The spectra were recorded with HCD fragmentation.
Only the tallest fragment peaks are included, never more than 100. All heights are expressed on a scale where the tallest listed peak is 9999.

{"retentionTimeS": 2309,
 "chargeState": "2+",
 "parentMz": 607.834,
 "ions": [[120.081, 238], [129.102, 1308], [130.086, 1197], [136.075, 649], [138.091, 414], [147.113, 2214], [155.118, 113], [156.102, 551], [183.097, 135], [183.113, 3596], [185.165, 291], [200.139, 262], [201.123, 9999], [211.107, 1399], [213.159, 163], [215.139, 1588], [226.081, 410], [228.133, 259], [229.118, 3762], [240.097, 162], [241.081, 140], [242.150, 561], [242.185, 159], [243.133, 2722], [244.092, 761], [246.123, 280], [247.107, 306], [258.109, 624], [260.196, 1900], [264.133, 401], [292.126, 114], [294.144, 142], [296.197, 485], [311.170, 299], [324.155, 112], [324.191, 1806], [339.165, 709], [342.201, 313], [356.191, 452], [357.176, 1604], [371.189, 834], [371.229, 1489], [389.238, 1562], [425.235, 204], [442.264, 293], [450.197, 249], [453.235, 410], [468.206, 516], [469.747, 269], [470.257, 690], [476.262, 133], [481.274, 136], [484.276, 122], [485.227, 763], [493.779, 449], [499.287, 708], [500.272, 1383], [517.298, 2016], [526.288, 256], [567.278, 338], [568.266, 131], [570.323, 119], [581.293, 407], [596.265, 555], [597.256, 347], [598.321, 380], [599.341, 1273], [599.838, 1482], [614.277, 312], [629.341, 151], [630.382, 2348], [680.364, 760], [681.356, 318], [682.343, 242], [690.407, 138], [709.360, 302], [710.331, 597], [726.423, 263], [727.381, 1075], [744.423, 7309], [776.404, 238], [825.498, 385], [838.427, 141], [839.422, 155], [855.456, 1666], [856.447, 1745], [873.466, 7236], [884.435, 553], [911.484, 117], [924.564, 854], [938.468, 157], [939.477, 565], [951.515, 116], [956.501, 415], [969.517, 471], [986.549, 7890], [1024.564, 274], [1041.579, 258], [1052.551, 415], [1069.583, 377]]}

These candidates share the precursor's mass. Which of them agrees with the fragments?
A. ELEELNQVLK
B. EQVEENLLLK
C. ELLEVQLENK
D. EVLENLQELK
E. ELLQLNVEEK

EVLENLQELK, listed as D.

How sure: 0.99
Peaks accounted for: 201.123 -> a2 | 986.549 -> y8 | 744.423 -> y6 | 873.466 -> y7 | 229.118 -> b2 | 243.133 -> internal LE | 630.382 -> y5 | 147.113 -> y1 | 517.298 -> y4 | 260.196 -> y2 | 324.191 -> b3-H2O | 856.447 -> y7-NH3 | 855.456 -> y7-H2O | 357.176 -> internal LEN | 215.139 -> internal LE-CO | 389.238 -> y3 | 371.229 -> y3-H2O | 211.107 -> b2-H2O | 500.272 -> y4-NH3 | 129.102 -> y1-H2O | 130.086 -> y1-NH3 | 371.189 -> internal LQE | 244.092 -> internal EN | 680.364 -> b6-H2O | 339.165 -> internal LEN-H2O | 499.287 -> y4-H2O | 470.257 -> internal LENL | 258.109 -> internal QE | 242.150 -> internal LQ | 969.517 -> y8-NH3 | 356.191 -> internal NLQ | 493.779 -> y8++ | 453.235 -> b4-H2O | 226.081 -> internal EN-H2O | 567.278 -> b5-H2O | 342.201 -> b3 | 185.165 -> internal VL-CO | 200.139 -> internal NL-CO | 228.133 -> internal NL | 213.159 -> internal VL | 240.097 -> internal QE-H2O | 242.185 -> y2-H2O | 568.266 -> b5-NH3 | 484.276 -> internal LQEL